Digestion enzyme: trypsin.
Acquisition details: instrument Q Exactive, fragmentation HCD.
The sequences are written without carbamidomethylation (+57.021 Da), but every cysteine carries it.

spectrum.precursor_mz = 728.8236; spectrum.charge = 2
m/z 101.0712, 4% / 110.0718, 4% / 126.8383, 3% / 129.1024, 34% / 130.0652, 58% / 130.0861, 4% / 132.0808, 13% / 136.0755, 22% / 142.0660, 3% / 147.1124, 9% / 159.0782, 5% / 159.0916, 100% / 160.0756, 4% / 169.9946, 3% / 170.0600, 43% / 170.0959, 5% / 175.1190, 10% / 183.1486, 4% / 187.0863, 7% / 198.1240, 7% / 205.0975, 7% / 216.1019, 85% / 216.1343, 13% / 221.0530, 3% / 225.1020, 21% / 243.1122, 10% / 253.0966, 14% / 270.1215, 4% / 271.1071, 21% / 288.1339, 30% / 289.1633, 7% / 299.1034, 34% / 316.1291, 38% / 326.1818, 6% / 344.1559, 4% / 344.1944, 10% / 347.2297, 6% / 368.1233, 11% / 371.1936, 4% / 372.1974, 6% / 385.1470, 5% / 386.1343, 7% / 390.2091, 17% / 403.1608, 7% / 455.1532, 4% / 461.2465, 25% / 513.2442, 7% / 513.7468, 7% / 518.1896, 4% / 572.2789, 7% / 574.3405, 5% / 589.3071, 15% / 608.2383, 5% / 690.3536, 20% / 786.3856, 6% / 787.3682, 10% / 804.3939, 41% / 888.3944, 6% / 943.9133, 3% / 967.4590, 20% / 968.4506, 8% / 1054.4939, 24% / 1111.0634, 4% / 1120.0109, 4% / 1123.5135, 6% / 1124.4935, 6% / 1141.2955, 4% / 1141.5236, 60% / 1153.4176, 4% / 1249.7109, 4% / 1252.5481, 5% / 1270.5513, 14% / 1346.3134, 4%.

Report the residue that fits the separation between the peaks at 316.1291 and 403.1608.
Observed difference: 87.0317. Matching residue: serine (S). Residue mass: 87.0320.

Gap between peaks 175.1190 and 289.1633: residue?
The difference is 114.0443, which corresponds to asparagine (N), residue mass 114.0429.

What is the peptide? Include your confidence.
WESSYNTQATNR
Assignment confidence: 99%
Alternative assignments: nothing close

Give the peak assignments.
imm Q at 101.0712, imm Y at 136.0755, imm W at 159.0916, y1 at 175.1190, a2 at 288.1339, y2 at 289.1633, b2 at 316.1291, internal-NTQ at 344.1559, y3-H2O at 372.1974, b3-H2O at 385.1470, y3 at 390.2091, b3 at 403.1608, y4 at 461.2465, y5-NH3 at 572.2789, y5 at 589.3071, y6 at 690.3536, y7-H2O at 786.3856, y7-NH3 at 787.3682, y7 at 804.3939, y8 at 967.4590, y9 at 1054.4939, y10-H2O at 1123.5135, y10-NH3 at 1124.4935, y10 at 1141.5236, y11-H2O at 1252.5481

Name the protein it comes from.
lysozyme (LYSC2, B5XA65), residues 49 to 60.